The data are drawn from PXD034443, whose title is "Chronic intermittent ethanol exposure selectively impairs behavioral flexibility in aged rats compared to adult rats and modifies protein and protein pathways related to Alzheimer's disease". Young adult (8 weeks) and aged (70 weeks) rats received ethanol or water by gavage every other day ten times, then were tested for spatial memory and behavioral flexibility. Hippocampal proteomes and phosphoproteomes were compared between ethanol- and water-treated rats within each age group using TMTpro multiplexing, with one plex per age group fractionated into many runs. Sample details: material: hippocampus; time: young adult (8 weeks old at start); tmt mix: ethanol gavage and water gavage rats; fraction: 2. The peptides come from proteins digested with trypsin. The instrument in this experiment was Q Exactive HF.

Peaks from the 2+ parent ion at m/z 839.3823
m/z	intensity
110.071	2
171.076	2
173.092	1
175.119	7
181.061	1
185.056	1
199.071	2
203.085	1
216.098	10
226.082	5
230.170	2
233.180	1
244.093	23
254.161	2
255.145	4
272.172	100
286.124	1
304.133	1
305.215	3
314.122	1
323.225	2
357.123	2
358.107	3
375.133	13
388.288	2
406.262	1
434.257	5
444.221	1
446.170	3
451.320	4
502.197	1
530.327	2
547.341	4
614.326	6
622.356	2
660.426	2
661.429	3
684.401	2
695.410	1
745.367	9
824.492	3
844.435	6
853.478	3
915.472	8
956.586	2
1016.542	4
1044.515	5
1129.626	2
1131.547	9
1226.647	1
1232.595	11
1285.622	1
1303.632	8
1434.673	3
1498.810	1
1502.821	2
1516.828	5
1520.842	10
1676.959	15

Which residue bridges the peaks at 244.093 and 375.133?
Measured gap 131.040 versus residue mass 131.040: a match to methionine (M).

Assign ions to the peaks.
175.119: y1+ +R, 272.172: y2+ +P, 444.221: y4+ +GD, 614.326: y6+ +GL, 745.367: y7+ +M, 844.435: y8+ +V, 915.472: y9+ +A, 1044.515: y10+ +E, 1131.547: y11+ +S, 1232.595: y12+ +T, 1303.632: y13+ +A, 1434.673: y14+ +M, 244.093: b2+ +NE, 375.133: b3+ +M, 446.170: b4+ +A, 254.161: y2-H2O+, 255.145: y2-NH3+, 1285.622: y13-H2O+, 226.082: b2-H2O+, 357.123: b3-H2O+, 358.107: b3-NH3+, 216.098: a2+, 173.092: int. AT, 203.085: int. MA, 286.124: int. MAT-H2O, 304.133: int. MAT

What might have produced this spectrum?
NEMATSEAVMGLGDPR (prob. 99%)